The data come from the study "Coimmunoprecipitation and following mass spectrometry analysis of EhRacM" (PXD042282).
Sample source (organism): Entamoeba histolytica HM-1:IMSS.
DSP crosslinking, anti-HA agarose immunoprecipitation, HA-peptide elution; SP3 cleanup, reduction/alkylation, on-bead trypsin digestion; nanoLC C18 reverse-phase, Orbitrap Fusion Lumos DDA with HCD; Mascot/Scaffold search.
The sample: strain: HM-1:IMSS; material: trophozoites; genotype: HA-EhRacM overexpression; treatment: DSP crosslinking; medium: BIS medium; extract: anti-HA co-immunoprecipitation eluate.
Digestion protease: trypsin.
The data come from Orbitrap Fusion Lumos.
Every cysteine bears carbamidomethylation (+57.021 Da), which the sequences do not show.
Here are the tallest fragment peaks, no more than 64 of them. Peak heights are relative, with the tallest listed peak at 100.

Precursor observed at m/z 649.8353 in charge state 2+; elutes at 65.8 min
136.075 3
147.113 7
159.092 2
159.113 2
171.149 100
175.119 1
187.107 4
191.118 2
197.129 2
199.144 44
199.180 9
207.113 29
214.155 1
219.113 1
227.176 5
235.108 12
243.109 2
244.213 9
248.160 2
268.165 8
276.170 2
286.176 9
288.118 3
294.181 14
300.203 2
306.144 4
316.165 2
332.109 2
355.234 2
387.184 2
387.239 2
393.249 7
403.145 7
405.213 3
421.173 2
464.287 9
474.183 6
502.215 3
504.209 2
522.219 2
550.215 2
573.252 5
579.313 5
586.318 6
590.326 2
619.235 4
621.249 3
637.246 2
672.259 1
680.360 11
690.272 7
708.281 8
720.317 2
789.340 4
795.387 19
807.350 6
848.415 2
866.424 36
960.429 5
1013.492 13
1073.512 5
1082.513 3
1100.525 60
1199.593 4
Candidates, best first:
1. VVSFADTDAVFK (99%)
Molecular formula: C60H91N13O19; Bond coverage: 11 of 11; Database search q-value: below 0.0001; Order taken from the database: none
Peak annotations: 147.113 (y1), 294.181 (y2), 393.249 (y3), 464.287 (y4), 579.313 (y5), 680.360 (y6), 795.387 (y7), 866.424 (y8), 1013.492 (y9), 1100.525 (y10), 1199.593 (y11), 199.144 (b2), 286.176 (b3), 276.170 (y2-H2O), 848.415 (y8-H2O), 1082.513 (y10-H2O), 268.165 (b3-H2O), 171.149 (a2), 159.113 (int VS-CO), 187.107 (int VS), 191.118 (int FA-CO), 207.113 (int SF-CO), 219.113 (int FA), 235.108 (int SF), 288.118 (int ADT), 306.144 (int SFA), 332.109 (int DTD), 387.184 (int TDAV), 403.145 (int ADTD), 405.213 (int VSFA), 421.173 (int SFAD)